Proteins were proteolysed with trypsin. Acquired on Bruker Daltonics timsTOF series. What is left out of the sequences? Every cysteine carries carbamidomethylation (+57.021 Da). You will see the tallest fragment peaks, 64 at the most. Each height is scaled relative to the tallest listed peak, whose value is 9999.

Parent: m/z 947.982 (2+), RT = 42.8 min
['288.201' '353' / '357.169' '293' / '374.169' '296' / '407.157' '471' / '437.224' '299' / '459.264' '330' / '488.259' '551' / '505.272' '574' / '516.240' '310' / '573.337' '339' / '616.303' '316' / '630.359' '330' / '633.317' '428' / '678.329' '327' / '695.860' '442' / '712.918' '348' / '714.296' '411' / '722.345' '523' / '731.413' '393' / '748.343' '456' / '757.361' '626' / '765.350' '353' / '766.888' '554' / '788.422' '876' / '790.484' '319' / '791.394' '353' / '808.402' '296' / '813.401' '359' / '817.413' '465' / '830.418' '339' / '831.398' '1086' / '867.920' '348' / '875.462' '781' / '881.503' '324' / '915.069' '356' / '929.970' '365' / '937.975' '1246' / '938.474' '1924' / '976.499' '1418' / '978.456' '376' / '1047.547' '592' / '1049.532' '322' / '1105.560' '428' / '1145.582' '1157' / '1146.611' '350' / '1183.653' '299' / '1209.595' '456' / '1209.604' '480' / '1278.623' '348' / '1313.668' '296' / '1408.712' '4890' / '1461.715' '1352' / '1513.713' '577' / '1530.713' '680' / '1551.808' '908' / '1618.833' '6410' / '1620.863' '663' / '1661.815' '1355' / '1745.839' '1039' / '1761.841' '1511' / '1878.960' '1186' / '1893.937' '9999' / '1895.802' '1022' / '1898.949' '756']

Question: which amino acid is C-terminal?
Arginine [R].

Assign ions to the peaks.
288.201: y2 +LR | 573.337: y5 +GLD | 731.413: y7 +SA | 788.422: y8 +G | 875.462: y9 +S | 976.499: y10 +T | 1047.547: y11 +A | 1408.712: y14 +PTY | 1618.833: y16 +PL | 374.169: b3 +EFP | 695.860: y14-H2O 2+ | 830.418: b7-H2O

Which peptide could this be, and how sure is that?
EFPLPTYATSGSAGLDLR
Probability correct: 0.99

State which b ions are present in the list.
b3.

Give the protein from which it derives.
Deoxyuridine 5'-triphosphate nucleotidohydrolase (dut, P64007, Escherichia coli), residues 17 to 34.